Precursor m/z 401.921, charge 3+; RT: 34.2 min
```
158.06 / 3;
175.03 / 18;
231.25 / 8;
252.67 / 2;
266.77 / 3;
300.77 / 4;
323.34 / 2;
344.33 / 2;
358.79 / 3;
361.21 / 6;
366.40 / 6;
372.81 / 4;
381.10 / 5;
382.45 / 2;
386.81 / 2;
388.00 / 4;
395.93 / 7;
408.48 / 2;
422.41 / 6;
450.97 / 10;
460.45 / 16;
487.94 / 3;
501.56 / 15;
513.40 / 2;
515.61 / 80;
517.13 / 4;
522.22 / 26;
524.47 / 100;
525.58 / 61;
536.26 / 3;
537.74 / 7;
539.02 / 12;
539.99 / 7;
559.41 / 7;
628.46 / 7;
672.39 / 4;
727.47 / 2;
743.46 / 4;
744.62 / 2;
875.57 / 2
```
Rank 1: [+304.2071]-RAIVVGER (confident)
Chemical formula: C46[13C]7H95N15[15N]2O14
Monoisotopic mass: 1202.7420 Da
Matched intensity: 36%
Bond coverage: 7 of 7
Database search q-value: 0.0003
Precursor neutral mass: 1202.741 Da
Stretches of unproven order: none
Identified fragments: y1 at 175.03; y3 at 361.21; y4 at 460.45; y5 at 559.41; y6 at 672.39; y7 at 743.46; b2^2+ at 266.77; b3^2+ at 323.34; b5^2+ at 422.41; b6^2+ at 450.97; b7^2+ at 515.61; y1-NH3 at 158.06; b3-NH3 at 628.46

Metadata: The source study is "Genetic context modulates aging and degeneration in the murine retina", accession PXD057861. Sample organism: Mus musculus. Sample details: material: retina; mixed conditions: nine mouse strains at 4, 12 and 18 months, both sexes, plus pooled carrier channel. The proteins were cleaved with trypsin. The spectra come from Orbitrap Eclipse, and fragmentation was by CID. Fragments were measured at unit resolution, so match them within 0.5 m/z.